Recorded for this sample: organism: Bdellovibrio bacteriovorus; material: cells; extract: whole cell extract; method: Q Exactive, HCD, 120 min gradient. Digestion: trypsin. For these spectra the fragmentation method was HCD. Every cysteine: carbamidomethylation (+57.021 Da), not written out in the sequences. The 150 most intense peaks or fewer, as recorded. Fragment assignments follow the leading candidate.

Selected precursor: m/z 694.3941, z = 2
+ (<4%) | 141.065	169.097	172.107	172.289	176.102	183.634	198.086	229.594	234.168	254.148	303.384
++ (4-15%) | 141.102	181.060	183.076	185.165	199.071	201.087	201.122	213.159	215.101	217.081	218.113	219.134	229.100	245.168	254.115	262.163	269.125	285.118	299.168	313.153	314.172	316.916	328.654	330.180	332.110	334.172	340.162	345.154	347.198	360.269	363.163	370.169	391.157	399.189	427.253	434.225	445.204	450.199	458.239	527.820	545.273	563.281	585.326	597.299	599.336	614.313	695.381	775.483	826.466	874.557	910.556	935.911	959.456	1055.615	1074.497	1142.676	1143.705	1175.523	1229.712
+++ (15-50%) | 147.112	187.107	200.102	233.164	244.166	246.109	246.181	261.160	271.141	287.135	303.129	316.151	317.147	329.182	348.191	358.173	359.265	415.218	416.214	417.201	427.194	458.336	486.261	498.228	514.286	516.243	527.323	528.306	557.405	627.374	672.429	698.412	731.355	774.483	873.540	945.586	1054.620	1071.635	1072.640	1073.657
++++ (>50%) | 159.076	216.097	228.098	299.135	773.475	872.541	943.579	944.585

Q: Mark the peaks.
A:
- y1 +K, 147.112
- y2 +V, 246.181
- y3 +L, 359.265
- y4 +V, 458.336
- y5 +V, 557.405
- y6 +D, 672.429
- y7 +T, 773.475
- y8 +V, 872.541
- y9 +A, 943.579
- y10 +Q, 1071.635
- y11 +A, 1142.676
- y12 +S, 1229.712
- b2 +SA, 159.076
- b3 +S, 246.109
- b4 +A, 317.147
- b5 +Q, 445.204
- b6 +A, 516.243
- y10-NH3, 1054.620
- y10-H2O++, 527.323
- b2-H2O, 141.065
- b3-H2O, 228.098
- b4-H2O, 299.135
- b5-H2O, 427.194
- b6-H2O, 498.228
- b7-H2O, 597.299
- a3, 218.113
- int AQ-CO, 172.107
- int VL-CO, 185.165
- int DV-CO, 187.107
- int TD-H2O, 199.071
- int AQ, 200.102
- int VT, 201.122
- int VL, 213.159
- int DV, 215.101
- int TD, 217.081
- int SAQ-H2O, 269.125
- int AQA, 271.141
- int SAQ, 287.135
- int DVV, 314.172
- int VTD, 316.151
- int ASAQ, 358.173
- int VTDV, 415.218
- int DVVL, 427.253
- b3-H2O 13C, 229.100
- y3 13C, 360.269
- y10-H2O++ 13C, 527.820
- y7 13C, 774.483
- y7 13C2, 775.483
- y8 13C, 873.540
- y9 13C, 944.585
- y9 13C2, 945.586
- y10-NH3 13C, 1055.615
- y10 13C, 1072.640

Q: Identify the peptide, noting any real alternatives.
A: SASAQAVTDVVLVK
Conf.: near certain

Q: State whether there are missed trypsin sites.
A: Missed cleavages: none.